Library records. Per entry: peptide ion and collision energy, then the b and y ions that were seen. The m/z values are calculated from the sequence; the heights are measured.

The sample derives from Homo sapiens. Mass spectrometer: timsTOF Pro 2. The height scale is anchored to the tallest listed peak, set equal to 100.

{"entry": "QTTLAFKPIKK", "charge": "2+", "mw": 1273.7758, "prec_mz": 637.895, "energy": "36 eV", "peakList": [[485.345, 100, "y4"], [760.508, 71, "y6"], [275.208, 59, "y2"], [331.161, 55, "b3"], [831.545, 54, "y7"], [230.114, 49, "b2"], [1045.677, 49, "y9"], [613.440, 45, "y5"], [515.282, 42, "b5"], [1000.583, 32, "b9"], [662.351, 29, "b6"], [944.629, 29, "y8"], [444.245, 26, "b4"], [790.446, 18, "b7"], [1128.678, 16, "b10"], [1146.724, 13, "y10"]]}

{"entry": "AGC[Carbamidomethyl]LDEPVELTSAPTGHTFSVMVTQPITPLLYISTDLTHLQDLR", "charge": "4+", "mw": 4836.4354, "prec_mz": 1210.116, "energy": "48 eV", "peakList": [[1105.115, 100, "y19++"], [1085.510, 98, "b21++"], [1211.638, 94, "y10"], [649.839, 79, "y11++"], [646.250, 78, "b6"], [517.208, 70, "b5"], [844.454, 63, "y14++"], [1151.030, 59, "b22++"], [1272.578, 55, "b12"], [531.289, 46, "y4"], [1411.754, 46, "y12"], [1315.117, 46, "b25++"], [995.563, 44, "y8"], [1084.498, 44, "b10"], [971.414, 43, "b9"], [1200.564, 23, "b23++"], [644.373, 21, "y5"], [288.203, 7, "y2"]]}

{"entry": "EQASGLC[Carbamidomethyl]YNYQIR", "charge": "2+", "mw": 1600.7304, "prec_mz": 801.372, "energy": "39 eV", "peakList": [[579.325, 100, "y4"], [288.203, 82, "y2"], [258.108, 66, "b2"], [693.368, 65, "y5"], [416.262, 61, "y3"], [1023.420, 59, "b9"], [1273.599, 57, "y10"], [909.377, 54, "b8"], [1186.567, 47, "y9"], [1016.462, 43, "y7"], [1344.636, 41, "y11"], [586.283, 40, "b6"], [746.314, 39, "b7"], [1129.546, 39, "y8"], [856.431, 36, "y6"], [1314.542, 33, "b11"]]}

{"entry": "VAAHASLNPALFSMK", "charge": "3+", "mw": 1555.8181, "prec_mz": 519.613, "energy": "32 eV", "peakList": [[625.338, 100, "y5"], [793.428, 71, "y7"], [365.185, 62, "y3"], [512.254, 61, "y4"], [382.706, 54, "b8++"], [696.375, 52, "y6"], [650.362, 50, "b7"], [764.405, 47, "b8"], [450.246, 45, "b5"], [693.864, 45, "y13++"], [537.278, 44, "b6"], [397.217, 43, "y7++"], [658.345, 38, "y12++"], [379.209, 36, "b4"], [729.382, 35, "y14++"], [932.495, 28, "b10"], [907.471, 21, "y8"], [278.153, 16, "y2"], [861.458, 15, "b9"], [1107.587, 13, "y10"], [523.293, 8, "b11++"], [348.691, 3, "y6++"]]}

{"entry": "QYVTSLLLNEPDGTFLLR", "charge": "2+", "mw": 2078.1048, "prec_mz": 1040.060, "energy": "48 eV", "peakList": [[918.504, 100, "y8"], [706.425, 65, "y6"], [1161.590, 60, "y10"], [1161.615, 59, "b10"], [401.287, 56, "y3"], [1032.572, 53, "b9"], [1047.547, 49, "y9"], [492.245, 43, "b4"], [918.529, 43, "b8"], [649.403, 38, "y5"], [1500.842, 35, "y13"], [292.129, 34, "b2"], [288.203, 29, "y2"], [548.355, 28, "y4"], [1587.874, 25, "y14"], [692.361, 24, "b6"], [1387.758, 23, "y12"], [391.198, 22, "b3"], [805.445, 21, "b7"], [821.452, 20, "y7"], [579.277, 16, "b5"], [1274.674, 15, "y11"], [1688.922, 9, "y15"]]}

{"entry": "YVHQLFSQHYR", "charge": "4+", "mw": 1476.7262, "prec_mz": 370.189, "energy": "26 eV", "peakList": [[690.332, 100, "y5"], [603.300, 86, "y4"], [950.484, 86, "y7"], [475.241, 83, "y3"], [502.253, 72, "b8++"], [338.182, 65, "y2"], [837.400, 42, "y6"], [400.198, 24, "b3"], [169.595, 10, "y2++"], [475.746, 10, "y7++"]]}